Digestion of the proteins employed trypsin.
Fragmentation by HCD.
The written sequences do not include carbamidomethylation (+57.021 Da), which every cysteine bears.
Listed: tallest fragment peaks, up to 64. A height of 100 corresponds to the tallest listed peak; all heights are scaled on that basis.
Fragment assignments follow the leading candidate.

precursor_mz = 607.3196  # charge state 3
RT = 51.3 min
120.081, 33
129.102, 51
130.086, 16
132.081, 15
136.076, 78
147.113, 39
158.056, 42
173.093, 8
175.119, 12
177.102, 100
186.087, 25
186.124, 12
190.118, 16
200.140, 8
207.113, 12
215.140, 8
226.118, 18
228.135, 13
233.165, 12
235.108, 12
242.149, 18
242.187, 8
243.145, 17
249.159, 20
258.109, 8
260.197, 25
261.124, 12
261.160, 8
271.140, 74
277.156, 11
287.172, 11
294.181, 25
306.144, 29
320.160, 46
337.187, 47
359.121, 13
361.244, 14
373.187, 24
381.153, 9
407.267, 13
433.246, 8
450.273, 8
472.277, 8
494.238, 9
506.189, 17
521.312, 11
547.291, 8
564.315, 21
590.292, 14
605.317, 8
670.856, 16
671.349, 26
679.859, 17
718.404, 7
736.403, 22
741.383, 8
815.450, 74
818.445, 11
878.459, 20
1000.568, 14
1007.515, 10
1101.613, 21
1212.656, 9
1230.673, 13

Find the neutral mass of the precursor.
1818.937 Da, obtained as 3 × (m/z − 1.00728).

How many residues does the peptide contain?
Length: 16 residues.

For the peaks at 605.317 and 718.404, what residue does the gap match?
Between the peaks lies a gap of 113.087, matching leucine or isoleucine (L/I), for which the residue mass is 113.084.

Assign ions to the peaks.
129.102 is y1-H2O, 130.086 is y1-NH3, 136.076 is Y immonium, 147.113 is y1, 186.087 is b2, 242.187 is y2-H2O, 260.197 is y2, 287.172 is int TGK, 361.244 is y3, 472.277 is y8++, 590.292 is b5, 605.317 is y5, 670.856 is y12-H2O++, 671.349 is y12-NH3++, 679.859 is y12++, 718.404 is y6, 736.403 is y13++, 815.450 is y7, 1000.568 is y9, 1101.613 is y10, 1212.656 is y11-H2O

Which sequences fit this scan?
[Carbamyl]-AAYLQETGKPLDETLK
Assignment confidence: confident, 99%

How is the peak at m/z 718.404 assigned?
The peak at m/z 718.404 belongs to y6, i.e. the last 6 residues (LDETLK), charge 1+.

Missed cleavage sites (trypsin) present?
No missed sites.

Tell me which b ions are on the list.
b2 and b5.